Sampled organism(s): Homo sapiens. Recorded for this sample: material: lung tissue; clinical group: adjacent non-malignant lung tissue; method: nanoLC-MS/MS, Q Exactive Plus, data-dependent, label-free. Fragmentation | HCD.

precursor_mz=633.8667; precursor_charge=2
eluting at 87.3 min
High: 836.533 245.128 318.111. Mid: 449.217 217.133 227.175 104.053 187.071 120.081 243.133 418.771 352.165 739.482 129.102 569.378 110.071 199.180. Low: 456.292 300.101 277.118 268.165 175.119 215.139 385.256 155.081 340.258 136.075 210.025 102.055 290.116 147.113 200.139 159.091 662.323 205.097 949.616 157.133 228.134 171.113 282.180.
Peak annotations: y(1)+ +R 175.119; y(3)+ +PL 385.256; y(4)+ +A 456.292; y(5)+ +L 569.378; y(7)+ +GL 739.482; y(8)+ +P 836.533; y(8)++ 418.771; y(9)+ +L 949.616; b(2)+ +Q[+0.9840]G 187.071; b(3)+ +M 318.111; b(3)-H2O+ 300.101; a(1)+ 102.055; a(3)+ 290.116; int PG 155.081; int GL 171.113; int LL-CO 199.180; int LL 227.175; int LPG 268.165; int LAP 282.180; imm(M) 104.053
Proposed sequence: Q[+0.9840]GMLPGLLAPLR (prob. 99%)
Mods: deamidation on Q1; Elemental formula: C57H99N15O15S; Precursor mass error: +1.8 ppm; Share of listed intensity explained: 57%; Bond coverage: 8 of 11; Taxon: Homo sapiens; Measured neutral mass: 1265.719 Da; Stretches of unproven order: Q1-G2, G6-L7, P10-L11